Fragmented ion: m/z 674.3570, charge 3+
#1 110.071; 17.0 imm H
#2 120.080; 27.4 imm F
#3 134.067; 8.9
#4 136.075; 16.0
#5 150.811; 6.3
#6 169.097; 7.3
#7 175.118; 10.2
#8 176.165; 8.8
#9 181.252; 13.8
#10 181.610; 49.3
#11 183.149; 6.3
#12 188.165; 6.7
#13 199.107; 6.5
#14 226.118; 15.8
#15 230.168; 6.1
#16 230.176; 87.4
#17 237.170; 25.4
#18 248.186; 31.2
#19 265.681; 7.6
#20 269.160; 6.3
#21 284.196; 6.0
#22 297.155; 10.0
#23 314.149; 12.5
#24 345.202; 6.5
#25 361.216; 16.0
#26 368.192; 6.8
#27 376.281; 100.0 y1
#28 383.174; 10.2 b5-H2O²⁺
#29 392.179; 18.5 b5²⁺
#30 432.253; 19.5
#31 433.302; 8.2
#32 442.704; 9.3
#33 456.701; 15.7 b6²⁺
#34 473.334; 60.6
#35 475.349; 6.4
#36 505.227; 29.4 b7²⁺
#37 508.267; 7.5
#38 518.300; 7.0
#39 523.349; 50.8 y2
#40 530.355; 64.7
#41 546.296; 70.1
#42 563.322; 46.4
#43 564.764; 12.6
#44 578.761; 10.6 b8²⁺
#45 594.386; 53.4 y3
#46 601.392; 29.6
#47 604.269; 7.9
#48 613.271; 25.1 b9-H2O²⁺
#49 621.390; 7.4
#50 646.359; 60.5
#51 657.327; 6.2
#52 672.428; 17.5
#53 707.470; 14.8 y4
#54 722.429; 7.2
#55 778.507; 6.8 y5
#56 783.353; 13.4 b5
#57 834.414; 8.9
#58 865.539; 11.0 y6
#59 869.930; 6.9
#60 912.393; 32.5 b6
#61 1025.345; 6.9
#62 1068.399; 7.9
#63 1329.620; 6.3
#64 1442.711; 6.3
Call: [+229.1629]-HAS[+27.9949]DDEPFSALAFK[+229.1629] (80%); else none of these (20%)
Observed mass: 2020.049 Da

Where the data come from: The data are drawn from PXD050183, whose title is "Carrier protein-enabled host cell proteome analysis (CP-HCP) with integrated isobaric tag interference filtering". Derived from Escherichia coli. The sample: strain: DH5-alpha; material: cell lysate digest; medium: LB broth. Cleaved with trypsin. The peptide ions were fragmented by HCD; the mass spectrometer was Orbitrap Fusion.